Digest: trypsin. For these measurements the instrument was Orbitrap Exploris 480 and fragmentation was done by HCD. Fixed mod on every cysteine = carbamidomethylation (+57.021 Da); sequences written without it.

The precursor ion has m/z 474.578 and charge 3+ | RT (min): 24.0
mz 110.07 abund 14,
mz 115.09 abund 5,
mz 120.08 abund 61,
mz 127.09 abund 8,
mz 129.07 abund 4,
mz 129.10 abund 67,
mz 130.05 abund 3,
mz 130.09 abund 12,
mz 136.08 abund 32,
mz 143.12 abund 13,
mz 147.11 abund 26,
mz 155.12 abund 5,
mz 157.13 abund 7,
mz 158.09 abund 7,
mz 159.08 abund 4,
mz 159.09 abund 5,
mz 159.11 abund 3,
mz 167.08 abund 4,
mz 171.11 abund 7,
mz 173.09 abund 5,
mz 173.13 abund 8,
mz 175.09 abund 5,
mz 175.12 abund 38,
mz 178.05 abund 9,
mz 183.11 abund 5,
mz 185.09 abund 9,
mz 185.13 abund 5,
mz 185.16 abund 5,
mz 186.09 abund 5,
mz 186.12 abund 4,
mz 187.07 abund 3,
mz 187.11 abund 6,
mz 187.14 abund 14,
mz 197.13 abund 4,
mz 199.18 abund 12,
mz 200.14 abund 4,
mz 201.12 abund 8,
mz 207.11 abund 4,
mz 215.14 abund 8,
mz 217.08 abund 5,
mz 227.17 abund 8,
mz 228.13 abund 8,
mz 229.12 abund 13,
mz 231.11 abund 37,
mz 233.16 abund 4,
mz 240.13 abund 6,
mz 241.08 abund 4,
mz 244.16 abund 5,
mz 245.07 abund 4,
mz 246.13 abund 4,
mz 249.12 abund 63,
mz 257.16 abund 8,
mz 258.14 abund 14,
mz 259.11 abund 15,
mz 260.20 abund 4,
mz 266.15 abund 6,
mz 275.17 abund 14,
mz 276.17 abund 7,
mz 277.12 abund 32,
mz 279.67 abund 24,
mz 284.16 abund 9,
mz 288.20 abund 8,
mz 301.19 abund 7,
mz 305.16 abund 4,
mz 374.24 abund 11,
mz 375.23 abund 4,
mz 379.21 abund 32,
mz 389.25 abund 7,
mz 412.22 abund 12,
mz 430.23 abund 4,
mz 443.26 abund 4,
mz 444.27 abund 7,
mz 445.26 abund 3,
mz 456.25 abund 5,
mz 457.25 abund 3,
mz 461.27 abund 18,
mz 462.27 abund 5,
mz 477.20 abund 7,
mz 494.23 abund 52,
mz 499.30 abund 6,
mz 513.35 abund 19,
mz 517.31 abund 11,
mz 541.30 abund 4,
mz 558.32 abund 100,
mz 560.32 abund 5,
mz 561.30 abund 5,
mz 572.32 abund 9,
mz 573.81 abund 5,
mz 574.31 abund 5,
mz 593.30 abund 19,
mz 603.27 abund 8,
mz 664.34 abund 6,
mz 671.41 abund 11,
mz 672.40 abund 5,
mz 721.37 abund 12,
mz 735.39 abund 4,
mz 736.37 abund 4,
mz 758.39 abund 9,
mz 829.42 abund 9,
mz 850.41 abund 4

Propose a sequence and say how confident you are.
KLAMQEGAVN[Deamidated]GFR
Conf.: very high

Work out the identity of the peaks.
120.08 = F immonium | 158.09 = y1-NH3 | 175.12 = y1 | 228.13 = int GAV | 305.16 = y2-NH3 | 379.21 = y3 | 444.27 = b4 | 477.20 = y4-NH3 | 494.23 = y4 | 572.32 = b5 | 593.30 = y5 | 664.34 = y6 | 721.37 = y7 | 758.39 = b7 | 829.42 = b8 | 850.41 = y8

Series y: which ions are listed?
y1, y3, y4, y5, y6, y7 and y8.